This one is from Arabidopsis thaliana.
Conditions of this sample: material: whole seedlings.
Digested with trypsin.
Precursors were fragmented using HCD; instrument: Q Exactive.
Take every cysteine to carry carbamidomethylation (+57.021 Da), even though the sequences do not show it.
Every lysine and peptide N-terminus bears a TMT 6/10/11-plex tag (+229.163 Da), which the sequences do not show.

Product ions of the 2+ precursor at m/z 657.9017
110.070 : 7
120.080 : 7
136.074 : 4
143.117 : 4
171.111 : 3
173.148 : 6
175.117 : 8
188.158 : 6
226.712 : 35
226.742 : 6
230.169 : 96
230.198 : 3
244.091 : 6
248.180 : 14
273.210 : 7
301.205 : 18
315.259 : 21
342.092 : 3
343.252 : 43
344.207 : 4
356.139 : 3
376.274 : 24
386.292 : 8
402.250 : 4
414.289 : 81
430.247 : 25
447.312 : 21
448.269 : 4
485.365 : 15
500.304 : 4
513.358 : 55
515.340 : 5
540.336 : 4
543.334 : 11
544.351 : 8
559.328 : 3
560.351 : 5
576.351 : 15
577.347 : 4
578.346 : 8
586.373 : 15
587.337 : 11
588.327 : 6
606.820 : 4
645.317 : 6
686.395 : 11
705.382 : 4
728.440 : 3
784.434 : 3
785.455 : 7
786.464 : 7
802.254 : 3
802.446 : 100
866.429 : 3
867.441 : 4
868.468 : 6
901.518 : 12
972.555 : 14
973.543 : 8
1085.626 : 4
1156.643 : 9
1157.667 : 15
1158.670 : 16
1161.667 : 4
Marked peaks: y1 +K 376.274, y2 +A 447.312, y3 +E 576.351, y5 +PE 802.446, y6 +V 901.518, y7 +A 972.555, b1 +L 343.252, b2 +A 414.289, b3 +V 513.358, y3-NH3 559.328, y5-H2O 784.434, a1 315.259, a2 386.292, a3 485.365, int AV-CO 143.117, int AV 171.111, int PEE 356.139, cleaved tag 230.169, y3 isotope 577.347, y7 isotope 973.543
Hits: {"LAVPEEAK": "99%"}
PTMs: only the fixed ones | Chemical formula: C54[13C]8H105N11[15N]2O17 | Bond coverage: 6 of 7 | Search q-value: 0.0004 | Measured neutral mass: 1313.789 Da | Residues the ladder does not order: P4-E5